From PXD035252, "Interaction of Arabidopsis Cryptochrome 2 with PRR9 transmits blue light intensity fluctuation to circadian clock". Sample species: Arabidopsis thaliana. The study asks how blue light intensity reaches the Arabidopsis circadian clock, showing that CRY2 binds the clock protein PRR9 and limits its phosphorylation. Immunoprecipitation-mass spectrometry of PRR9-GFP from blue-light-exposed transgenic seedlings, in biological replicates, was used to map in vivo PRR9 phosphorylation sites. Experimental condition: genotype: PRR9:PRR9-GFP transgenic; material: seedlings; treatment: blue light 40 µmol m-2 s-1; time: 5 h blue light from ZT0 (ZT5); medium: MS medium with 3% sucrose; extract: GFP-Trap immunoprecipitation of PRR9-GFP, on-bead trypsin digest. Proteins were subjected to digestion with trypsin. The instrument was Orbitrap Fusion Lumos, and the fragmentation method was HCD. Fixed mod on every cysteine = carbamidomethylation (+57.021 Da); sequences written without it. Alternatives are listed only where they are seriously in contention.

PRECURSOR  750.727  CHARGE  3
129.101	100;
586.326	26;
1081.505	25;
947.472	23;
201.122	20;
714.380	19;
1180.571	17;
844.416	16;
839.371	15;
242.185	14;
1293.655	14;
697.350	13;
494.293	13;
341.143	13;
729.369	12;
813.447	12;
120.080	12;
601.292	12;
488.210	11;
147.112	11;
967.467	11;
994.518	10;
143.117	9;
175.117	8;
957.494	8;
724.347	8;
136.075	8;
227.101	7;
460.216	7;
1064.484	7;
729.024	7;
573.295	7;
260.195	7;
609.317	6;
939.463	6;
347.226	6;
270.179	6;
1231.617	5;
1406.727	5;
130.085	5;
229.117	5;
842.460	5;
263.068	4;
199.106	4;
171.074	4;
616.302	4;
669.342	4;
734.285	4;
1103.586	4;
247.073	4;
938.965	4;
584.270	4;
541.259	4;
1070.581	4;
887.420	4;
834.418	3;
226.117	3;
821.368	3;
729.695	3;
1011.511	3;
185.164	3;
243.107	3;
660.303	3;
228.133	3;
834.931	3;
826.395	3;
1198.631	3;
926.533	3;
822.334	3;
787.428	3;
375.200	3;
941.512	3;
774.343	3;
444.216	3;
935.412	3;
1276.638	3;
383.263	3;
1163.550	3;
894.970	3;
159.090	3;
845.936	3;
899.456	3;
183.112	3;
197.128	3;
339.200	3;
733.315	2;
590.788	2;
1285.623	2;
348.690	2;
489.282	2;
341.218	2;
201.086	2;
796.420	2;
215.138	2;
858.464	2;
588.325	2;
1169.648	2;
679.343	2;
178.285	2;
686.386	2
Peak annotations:
120.08 imm(F)
129.10 y1-H2O+
130.09 y1-NH3+
147.11 y1+
201.12 a2+
229.12 b2+
242.19 y2-H2O+
260.20 y2+
339.20 b3-H2O+
341.14 int(PEN)
347.23 y3+
375.20 int(NFL)
488.21 int(PENF)
494.29 y4+
541.26 y9++
590.79 y10++
601.29 int(PENFL)
609.32 y5+
679.34 b6-H2O+
697.35 b6+
714.38 int(PENFLL)
724.35 y6+
821.37 y7-H2O+
822.33 y7-NH3+
826.40 b7-H2O+
834.42 y14++
839.37 y7+
844.42 b7+
938.97 y16-NH3++
939.46 y16-NH3++ iso1
947.47 y16++
957.49 b8+
967.47 y8+
1011.51 y17++
1064.48 y9-NH3+
1070.58 b9+
1081.51 y9+
1163.55 y10-NH3+
1169.65 b10+
1180.57 y10+
1276.64 y11-NH3+
1293.66 y11+
1406.73 y12+
Possible identities:
1. DLKPENFLLVNKDDDFSLK [99%]
PTMs: none
Chemical formula: C102H160N24O33
Monoisotopic mass: 2249.1580 Da
Bonds covered: 16 of 18
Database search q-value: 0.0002